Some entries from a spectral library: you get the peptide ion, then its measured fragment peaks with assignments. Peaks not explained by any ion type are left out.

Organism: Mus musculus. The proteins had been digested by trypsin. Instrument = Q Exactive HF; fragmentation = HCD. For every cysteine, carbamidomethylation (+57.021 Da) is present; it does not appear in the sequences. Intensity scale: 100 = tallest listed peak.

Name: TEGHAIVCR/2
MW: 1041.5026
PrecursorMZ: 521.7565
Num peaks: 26
133.0429 6 imm C(cam)
158.0923 7 y(1)-NH3
167.0924 23 GH-CO internal
175.1184 41 y(1)
195.0874 32 GH internal
203.1021 28 a(2)
209.1031 14 HA internal
231.0973 11 b(2)
266.1240 16 GHA internal
318.1212 15 y(2)-NH3
335.1472 10 y(2)
378.2016 31 y(6)++
397.1825 18 a(4)
406.7122 21 y(7)++
417.1915 6 y(3)-NH3
425.1770 10 b(4)
434.2181 26 y(3)
462.2297 7 y(8)-H2O++
468.2151 6 a(5)
471.2317 6 y(8)++
496.2132 13 b(5)
512.7567 7 parent-H2O++
547.3015 58 y(4)
618.3371 100 y(5)
755.3979 8 y(6)
812.4181 37 y(7)
Match confidence: 99%

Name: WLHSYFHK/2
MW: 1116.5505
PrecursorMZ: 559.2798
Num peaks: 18
120.0807 14 imm F
129.1017 46 y(1)-H2O
130.0858 26 y(1)-NH3
136.0751 3 imm Y
147.1122 37 y(1)
159.0909 31 imm W
266.1603 5 y(2)-H2O
272.1765 54 a(2)
284.1703 11 y(2)
300.1693 100 b(2)
388.1587 4 HSY internal
400.6946 9 y(6)-H2O++
409.7001 10 y(6)++
431.2407 4 y(3)
437.2271 10 b(3)
535.2279 12 HSYF internal
681.3343 12 y(5)
818.3877 15 y(6)
Match confidence: 99%